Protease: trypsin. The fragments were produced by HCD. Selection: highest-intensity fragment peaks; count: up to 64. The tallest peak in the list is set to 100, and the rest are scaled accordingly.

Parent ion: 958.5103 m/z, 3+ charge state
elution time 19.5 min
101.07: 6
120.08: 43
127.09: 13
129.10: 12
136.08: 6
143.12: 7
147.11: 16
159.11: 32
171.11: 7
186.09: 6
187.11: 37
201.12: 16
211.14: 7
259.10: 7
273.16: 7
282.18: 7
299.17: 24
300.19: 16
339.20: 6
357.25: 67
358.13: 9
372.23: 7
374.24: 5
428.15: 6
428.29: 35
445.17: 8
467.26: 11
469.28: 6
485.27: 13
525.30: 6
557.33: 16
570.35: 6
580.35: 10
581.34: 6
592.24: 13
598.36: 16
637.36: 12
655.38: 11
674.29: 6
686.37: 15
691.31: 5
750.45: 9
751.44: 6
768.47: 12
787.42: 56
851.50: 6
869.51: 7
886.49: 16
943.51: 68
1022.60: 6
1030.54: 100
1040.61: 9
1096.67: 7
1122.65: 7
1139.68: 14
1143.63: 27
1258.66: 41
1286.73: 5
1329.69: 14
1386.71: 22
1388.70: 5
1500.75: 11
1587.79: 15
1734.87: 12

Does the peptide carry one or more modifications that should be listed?
Yes, it is modified: carbamylation on K10.

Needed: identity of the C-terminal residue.
Lysine, written K.

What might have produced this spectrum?
SVLGQLGITK[+43.0058]VFSNGADLSGVTEEAPLK (confident, 99%)

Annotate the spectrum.
  101.07 imm Q
  120.08 imm F
  129.10 y1-H2O
  143.12 internal-LG-CO
  147.11 y1
  159.11 a2
  171.11 internal-LG
  186.09 internal-GQ
  187.11 b2
  201.12 internal-LS
  211.14 internal-PL
  259.10 internal-SNG
  273.16 internal-TK[+43.0058]
  282.18 b3-H2O
  299.17 internal-LGQ
  300.19 b3
  339.20 b4-H2O
  357.25 y3
  358.13 internal-NGAD
  372.23 internal-TK[+43.0058]V
  428.29 y4
  467.26 b5-H2O
  485.27 b5
  557.33 y5
  580.35 b6-H2O
  598.36 b6
  637.36 b7-H2O
  655.38 b7
  686.37 y6
  750.45 b8-H2O
  751.44 b8-NH3
  768.47 b8
  787.42 y7
  851.50 b9-H2O
  869.51 b9
  886.49 y8
  943.51 y9
  1022.60 b10-H2O
  1030.54 y10
  1040.61 b10
  1122.65 b11-NH3
  1139.68 b11
  1143.63 y11
  1258.66 y12
  1329.69 y13
  1386.71 y14
  1500.75 y15
  1587.79 y16
  1734.87 y17

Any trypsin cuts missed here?
No, none.

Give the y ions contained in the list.
y1, y3, y4, y5, y6, y7, y8, y9, y10, y11, y12, y13, y14, y15, y16 and y17.

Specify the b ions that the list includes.
b2, b3, b5, b6, b7, b8, b9, b10 and b11.